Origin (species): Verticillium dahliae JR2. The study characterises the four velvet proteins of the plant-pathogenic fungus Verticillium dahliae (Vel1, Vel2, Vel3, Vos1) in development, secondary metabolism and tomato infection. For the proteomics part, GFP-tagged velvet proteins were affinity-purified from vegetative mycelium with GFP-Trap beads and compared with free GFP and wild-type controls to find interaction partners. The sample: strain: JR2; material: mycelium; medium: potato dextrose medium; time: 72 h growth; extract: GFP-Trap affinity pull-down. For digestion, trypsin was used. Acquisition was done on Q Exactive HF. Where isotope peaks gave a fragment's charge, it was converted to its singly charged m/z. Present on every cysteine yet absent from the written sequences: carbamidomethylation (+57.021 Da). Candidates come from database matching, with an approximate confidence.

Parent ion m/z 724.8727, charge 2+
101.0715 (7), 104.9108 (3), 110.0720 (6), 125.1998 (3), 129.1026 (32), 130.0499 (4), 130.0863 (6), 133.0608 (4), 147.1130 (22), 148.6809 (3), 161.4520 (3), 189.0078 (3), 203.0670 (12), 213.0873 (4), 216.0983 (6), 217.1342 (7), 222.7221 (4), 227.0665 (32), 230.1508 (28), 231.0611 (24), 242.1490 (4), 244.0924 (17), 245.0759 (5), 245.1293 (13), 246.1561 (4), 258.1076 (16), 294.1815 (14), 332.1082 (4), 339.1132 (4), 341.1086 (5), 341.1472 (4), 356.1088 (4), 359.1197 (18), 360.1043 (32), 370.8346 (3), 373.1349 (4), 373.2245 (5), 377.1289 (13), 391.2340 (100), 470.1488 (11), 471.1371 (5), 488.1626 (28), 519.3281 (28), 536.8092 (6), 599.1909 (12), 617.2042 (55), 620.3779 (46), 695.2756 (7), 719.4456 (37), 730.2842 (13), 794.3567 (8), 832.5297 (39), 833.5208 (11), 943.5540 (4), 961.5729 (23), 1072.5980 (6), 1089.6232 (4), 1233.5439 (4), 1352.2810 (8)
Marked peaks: imm Q (101.0715); y1-H2O (129.1026); b1 (130.0499); y1-NH3 (130.0863); y1 (147.1130); internal DD-CO (203.0670); internal DQ-CO (216.0983); internal PF-CO (217.1342); b2-H2O (227.0665); internal TK (230.1508); internal DD (231.0611); internal DQ (244.0924); b2 (245.0759); internal PF (245.1293); internal QE (258.1076); y2 (294.1815); a3 (332.1082); internal DDQ (359.1197); b3 (360.1043); internal DQE (373.1349); y3-H2O (373.2245); y3 (391.2340); b4-H2O (470.1488); b4-NH3 (471.1371); b4 (488.1626); y4 (519.3281); y9-NH3 2+ (536.8092); b5-H2O (599.1909); b5 (617.2042); y5 (620.3779); y6 (719.4456); b6 (730.2842); y7 (832.5297); y8-H2O (943.5540); y8 (961.5729); y9-NH3 (1072.5980); y9 (1089.6232)
Leading candidate: (+42.01)-SDDQELVTKPFK (90%)
PTMs: acetylation on the N-terminus
Monoisotopic mass: 1447.7195 Da
Cleavages seen: 11 of 11
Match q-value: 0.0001
Observed mass: 1447.731 Da
Order not shown by the fragments: none